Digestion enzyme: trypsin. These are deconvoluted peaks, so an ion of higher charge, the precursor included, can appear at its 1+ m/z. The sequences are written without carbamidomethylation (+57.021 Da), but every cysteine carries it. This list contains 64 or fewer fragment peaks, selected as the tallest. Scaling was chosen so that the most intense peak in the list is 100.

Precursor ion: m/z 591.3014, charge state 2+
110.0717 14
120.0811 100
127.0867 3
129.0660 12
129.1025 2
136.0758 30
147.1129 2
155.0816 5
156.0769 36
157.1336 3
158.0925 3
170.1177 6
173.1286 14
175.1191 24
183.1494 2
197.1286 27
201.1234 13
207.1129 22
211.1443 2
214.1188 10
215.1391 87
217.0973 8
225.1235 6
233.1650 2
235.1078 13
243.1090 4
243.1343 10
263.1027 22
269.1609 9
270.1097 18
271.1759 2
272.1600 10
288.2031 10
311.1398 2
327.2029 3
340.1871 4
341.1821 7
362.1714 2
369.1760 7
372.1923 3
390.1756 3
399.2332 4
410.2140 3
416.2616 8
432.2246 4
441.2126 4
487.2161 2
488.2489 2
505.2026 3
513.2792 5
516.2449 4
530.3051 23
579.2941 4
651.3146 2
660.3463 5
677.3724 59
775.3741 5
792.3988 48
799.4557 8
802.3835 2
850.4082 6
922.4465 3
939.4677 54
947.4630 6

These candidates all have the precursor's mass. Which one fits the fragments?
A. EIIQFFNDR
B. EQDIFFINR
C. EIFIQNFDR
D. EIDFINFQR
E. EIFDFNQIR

Answer: E
A count of matched b and y ions gives 3 for A, 1 for B, 4 for C, 4 for D and 8 for E.

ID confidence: 99%
Fragment ions: 120.08: Imm-F | 215.14: a2 | 677.37: y5 | 939.47: y7 | 792.40: y6 | 175.12: y1 | 530.31: y4 | 263.10: FD internal | 235.11: FD-CO internal | 243.13: b2 | 288.20: y2 | 416.26: y3 | 225.12: b2-H2O | 513.28: y4-NH3 | 775.37: y6-NH3 | 660.35: y5-NH3 | 399.23: y3-NH3 | 243.11: NQ internal | 158.09: y1-NH3 | 390.18: FNQ internal | 372.19: b3-H2O | 505.20: DFNQ internal | 922.45: y7-NH3 | 487.22: b4-H2O | 271.18: y2-NH3